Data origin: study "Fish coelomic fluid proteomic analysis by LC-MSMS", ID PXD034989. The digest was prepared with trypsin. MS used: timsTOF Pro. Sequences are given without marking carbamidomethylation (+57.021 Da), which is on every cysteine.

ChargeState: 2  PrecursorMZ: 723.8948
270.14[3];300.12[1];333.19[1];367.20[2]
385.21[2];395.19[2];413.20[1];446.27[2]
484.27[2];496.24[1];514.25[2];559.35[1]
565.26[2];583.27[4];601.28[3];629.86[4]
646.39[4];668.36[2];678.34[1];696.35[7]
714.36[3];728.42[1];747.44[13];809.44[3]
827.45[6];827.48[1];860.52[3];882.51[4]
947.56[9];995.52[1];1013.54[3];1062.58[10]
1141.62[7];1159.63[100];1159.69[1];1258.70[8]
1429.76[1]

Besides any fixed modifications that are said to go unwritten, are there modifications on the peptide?
No, none.

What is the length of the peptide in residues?
Residue count: 13.

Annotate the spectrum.
270.14	b3-H2O
300.12	int. PDS
333.19	y2
367.20	b4-H2O
385.21	b4
413.20	int. TVPD
446.27	y3
514.25	int. PDSIT
559.35	y4
601.28	int. PDSITS
629.86	y11^2+
646.39	y5
747.44	y6
860.52	y7
947.56	y8
1062.58	y9
1141.62	y10-H2O
1159.63	y10
1258.70	y11

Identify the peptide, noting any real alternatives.
STVPDSITSILWK [99%]

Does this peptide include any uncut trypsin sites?
No.

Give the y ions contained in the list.
y2, y3, y4, y5, y6, y7, y8, y9, y10 and y11.

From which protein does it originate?
Ig-like domain-containing protein (GSONMT00000235001, A0A060XGS4, Oncorhynchus mykiss), residues 203 to 215; number of other genes with the same peptide: 3.

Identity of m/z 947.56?
Peak m/z 947.56 -> y8: the last 8 residues (SITSILWK), charge 1+.